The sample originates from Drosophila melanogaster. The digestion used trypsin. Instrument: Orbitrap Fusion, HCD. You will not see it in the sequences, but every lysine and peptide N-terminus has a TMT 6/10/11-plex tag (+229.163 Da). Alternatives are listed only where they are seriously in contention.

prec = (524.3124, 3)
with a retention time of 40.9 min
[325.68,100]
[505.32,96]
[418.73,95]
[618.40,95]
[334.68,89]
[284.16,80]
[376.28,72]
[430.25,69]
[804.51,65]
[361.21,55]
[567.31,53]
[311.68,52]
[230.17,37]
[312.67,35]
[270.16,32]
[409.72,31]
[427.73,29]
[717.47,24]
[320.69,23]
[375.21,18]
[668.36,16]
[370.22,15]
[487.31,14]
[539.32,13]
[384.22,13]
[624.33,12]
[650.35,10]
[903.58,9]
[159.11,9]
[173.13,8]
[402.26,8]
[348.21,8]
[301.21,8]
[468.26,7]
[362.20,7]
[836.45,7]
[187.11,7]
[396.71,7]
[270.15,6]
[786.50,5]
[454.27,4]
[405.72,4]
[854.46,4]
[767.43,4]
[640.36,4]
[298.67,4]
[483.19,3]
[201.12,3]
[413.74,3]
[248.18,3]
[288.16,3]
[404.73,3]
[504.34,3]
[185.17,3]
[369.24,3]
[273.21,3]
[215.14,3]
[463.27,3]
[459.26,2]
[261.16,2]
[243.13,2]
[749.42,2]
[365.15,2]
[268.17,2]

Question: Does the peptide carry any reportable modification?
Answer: No, none.

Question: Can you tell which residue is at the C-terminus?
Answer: Lysine (K)

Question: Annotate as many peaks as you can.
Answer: 376.28: y1 +K | 505.32: y2 +E | 618.40: y3 +L | 717.47: y4 +V | 804.51: y5 +S | 903.58: y6 +V | 301.21: b1 +A | 430.25: b2 +E | 567.31: b3 +H | 284.16: b3^2 | 668.36: b4 +T | 334.68: b4^2 | 767.43: b5 +V | 384.22: b5^2 | 854.46: b6 +S | 427.73: b6^2 | 487.31: y2-H2O | 786.50: y5-H2O | 650.35: b4-H2O | 325.68: b4-H2O^2 | 749.42: b5-H2O | 375.21: b5-H2O^2 | 836.45: b6-H2O | 418.73: b6-H2O^2 | 468.26: b7-H2O^2 | 273.21: a1 | 402.26: a2 | 539.32: a3 | 640.36: a4 | 159.11: internal VS-CO | 173.13: internal TV-CO | 187.11: internal VS | 201.12: internal TV | 215.14: internal LE-CO | 243.13: internal LE | 270.15: internal TVS-H2O | 288.16: internal TVS | 230.17: intact tag

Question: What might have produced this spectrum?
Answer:
1) AEHTVSVLEK (confidence 0.99)

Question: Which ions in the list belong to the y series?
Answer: y1, y2, y3, y4, y5 and y6.

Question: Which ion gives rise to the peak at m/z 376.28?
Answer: The ion y1 accounts for m/z 376.28: the last residue (K), charge 1+.

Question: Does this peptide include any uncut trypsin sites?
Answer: No site was missed.

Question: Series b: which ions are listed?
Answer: b1, b2, b3, b4, b5 and b6.